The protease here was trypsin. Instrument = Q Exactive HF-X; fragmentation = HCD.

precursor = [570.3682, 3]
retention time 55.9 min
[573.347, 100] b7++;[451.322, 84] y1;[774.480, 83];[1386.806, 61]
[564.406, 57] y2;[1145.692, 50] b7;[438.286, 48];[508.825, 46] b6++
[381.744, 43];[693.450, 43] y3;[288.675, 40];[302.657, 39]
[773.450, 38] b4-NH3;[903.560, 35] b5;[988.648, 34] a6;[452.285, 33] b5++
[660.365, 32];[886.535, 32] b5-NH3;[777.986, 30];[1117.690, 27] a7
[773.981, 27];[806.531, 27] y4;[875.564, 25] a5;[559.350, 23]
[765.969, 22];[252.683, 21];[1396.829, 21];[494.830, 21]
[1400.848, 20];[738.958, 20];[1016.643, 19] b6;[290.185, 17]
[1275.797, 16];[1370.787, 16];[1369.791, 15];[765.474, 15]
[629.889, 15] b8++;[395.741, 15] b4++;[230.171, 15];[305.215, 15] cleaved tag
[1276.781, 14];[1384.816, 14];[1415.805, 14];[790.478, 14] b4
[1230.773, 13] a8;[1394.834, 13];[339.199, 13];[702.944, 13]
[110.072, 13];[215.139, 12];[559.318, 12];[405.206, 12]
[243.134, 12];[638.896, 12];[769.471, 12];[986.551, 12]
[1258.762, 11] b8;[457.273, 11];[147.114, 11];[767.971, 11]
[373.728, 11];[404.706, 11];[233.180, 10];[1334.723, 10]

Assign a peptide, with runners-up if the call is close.
(tmtpro)-SRLELLELK(tmtpro)
Estimated probability: 0.95

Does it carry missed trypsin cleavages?
The enzyme failed to cut after R2, giving a count of 1.

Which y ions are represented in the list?
y1, y2, y3 and y4.